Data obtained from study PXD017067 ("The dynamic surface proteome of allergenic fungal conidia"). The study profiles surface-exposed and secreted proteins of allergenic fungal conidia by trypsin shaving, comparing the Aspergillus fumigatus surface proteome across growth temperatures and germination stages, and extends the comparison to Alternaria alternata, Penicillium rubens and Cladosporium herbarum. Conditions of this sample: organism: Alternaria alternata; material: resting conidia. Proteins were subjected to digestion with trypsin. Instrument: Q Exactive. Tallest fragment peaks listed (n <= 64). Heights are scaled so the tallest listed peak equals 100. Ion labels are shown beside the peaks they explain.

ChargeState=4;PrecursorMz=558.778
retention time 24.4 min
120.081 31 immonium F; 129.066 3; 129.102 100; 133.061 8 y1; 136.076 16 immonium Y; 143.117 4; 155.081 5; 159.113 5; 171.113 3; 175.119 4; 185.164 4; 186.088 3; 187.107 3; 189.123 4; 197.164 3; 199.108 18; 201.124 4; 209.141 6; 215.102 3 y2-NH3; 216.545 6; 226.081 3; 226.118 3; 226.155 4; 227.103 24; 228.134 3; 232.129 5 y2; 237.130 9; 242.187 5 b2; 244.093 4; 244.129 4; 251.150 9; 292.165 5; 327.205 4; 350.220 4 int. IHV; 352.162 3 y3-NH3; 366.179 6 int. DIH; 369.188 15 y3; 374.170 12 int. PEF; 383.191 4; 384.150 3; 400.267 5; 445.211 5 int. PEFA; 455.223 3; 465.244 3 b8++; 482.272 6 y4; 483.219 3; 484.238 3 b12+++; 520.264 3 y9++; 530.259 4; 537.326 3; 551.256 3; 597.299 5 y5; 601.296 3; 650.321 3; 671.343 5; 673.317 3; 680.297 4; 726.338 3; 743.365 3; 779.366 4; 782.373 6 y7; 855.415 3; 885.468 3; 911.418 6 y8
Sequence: IKPEFANETYKEGQDIHVN [0.99]
Monoisotopic mass: 2231.0859 Da | Cleavages seen: 10 of 18 | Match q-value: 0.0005 | Source protein: 6-phosphogluconate dehydrogenase, decarboxylating (AA0117_g11404, A0A177D5X7) | Position in protein: 459-477 | Observed mass: 2231.083 Da | Residues whose order the peaks leave open: I1-K2, P3-E8, T9-Y10, G13-Q14